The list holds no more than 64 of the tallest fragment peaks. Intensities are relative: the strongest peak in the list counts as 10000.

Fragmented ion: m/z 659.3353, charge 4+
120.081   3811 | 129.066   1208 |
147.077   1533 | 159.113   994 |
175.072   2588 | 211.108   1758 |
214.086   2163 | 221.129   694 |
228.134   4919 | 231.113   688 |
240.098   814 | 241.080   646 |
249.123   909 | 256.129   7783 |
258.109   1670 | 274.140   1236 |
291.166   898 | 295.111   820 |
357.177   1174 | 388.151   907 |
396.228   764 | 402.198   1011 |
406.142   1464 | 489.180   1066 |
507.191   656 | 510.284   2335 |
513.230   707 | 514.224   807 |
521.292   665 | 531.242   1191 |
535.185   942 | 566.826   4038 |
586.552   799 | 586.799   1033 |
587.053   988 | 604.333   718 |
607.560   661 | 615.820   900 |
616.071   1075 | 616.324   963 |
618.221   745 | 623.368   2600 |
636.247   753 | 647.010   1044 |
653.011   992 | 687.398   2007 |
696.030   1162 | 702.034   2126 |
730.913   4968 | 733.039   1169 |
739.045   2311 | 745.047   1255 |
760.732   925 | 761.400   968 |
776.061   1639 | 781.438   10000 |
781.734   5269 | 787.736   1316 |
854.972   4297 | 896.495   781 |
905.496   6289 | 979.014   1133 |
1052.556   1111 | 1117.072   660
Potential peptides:
- SSVQEFM[+15.9949]TFTSQLIVERSSKGTR 0.99
Modifications: oxidation on M7; Elemental formula: C112H184N32O39S; Backbone bonds with an ion: 14 of 22; Protein match: Synaptobrevin homolog YKT6 (YKT6, O15498); Position in protein: 34-56; Organism: Homo sapiens; Order not shown by the fragments: V15-E16, R17-R23
Fragment annotation: y7^2+ = 396.228; y9^2+ = 510.284; y10^2+ = 566.826; y11^2+ = 623.368; y12^2+ = 687.398; y13^2+ = 730.913; y14^2+ = 781.438; y14^3+ = 521.292; y15^2+ = 854.972; y16^2+ = 905.496; y17^2+ = 979.014; y17^3+ = 653.011; y18^2+ = 1052.556; y18^3+ = 702.034; y19^2+ = 1117.072; y19^3+ = 745.047; y20^3+ = 787.736; y21^4+ = 615.820; b2 = 175.072; b3 = 274.140; b4 = 402.198; b5 = 531.242; y16-H2O^2+ = 896.495; b3-H2O = 256.129; b5-H2O = 513.230; a2 = 147.077; TF-CO internal = 221.129; VQ internal = 228.134; TF-H2O internal = 231.113; QE-H2O internal = 240.098; TF internal = 249.123; QE internal = 258.109; FM[+15.9949] internal = 295.111; VQE internal = 357.177; imm(F) = 120.081; y21^4+ M+1 = 616.071; y21^4+ M+2 = 616.324

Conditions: Origin (species): Homo sapiens. Protease for the digest: trypsin. Frag. method: HCD.